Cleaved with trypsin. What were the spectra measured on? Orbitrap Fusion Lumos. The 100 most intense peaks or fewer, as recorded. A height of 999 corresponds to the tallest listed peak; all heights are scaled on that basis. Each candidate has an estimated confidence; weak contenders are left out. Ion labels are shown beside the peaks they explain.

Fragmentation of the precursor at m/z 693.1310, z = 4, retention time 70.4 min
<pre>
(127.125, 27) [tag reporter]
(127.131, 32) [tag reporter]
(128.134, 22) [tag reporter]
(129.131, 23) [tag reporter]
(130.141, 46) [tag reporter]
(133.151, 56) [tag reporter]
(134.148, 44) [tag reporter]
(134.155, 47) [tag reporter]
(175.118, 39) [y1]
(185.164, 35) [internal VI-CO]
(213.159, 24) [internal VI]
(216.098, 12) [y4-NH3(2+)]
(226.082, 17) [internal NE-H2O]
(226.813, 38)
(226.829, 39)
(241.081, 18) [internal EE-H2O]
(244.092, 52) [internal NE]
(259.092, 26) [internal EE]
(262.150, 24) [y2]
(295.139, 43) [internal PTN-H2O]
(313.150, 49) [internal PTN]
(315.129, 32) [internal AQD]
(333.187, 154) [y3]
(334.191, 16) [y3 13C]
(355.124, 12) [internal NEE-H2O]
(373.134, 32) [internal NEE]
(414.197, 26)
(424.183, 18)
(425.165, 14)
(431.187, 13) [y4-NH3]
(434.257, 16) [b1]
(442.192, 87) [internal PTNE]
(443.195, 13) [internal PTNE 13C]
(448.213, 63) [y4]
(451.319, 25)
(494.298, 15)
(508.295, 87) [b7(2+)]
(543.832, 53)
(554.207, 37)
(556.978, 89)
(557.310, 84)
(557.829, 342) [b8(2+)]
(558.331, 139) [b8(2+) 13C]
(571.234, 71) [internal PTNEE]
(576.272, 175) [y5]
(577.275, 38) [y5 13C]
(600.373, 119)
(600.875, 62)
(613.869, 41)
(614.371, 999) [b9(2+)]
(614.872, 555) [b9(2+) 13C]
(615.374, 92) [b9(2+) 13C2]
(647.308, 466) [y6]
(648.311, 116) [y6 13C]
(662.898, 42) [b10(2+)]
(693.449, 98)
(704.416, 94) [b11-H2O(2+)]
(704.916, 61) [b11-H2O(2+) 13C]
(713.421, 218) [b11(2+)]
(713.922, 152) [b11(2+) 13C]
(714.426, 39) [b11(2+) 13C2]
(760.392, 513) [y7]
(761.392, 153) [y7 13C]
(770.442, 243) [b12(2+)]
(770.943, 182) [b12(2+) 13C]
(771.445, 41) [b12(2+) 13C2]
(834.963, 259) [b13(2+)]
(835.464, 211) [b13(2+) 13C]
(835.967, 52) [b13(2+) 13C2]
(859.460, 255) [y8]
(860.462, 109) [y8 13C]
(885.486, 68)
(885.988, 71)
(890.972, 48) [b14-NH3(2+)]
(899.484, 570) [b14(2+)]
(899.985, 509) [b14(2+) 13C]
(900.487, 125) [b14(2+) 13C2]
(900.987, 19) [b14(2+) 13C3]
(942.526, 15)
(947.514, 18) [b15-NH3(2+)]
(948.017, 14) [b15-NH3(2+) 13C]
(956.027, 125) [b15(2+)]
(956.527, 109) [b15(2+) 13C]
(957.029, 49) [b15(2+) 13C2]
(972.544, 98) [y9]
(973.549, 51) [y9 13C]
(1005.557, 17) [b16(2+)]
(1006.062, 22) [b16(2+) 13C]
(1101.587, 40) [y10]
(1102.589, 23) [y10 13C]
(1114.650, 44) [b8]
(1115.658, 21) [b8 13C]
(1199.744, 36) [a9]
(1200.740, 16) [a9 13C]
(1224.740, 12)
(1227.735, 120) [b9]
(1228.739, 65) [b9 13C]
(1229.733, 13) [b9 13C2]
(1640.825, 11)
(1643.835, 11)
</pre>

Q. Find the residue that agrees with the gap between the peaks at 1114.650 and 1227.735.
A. The gap equals 113.085 and corresponds to leucine or isoleucine (L/I), which has a residue mass of 113.084.

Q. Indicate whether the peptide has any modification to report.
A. Yes. What should be reported: a TMTpro tag on the N-terminus.

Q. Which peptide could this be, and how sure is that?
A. [TMTpro]-EGTRPAVVIPTNEELVIAQDASR
Match confidence: near certain
Other possibilities: -

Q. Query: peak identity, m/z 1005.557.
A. m/z 1005.557 is assigned as b16(2+), that is, the first 16 residues (EGTRPAVVIPTNEELV), charge 2+.

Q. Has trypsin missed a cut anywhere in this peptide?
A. The peptide contains none.

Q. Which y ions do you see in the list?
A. y1, y2, y3, y4, y5, y6, y7, y8, y9 and y10.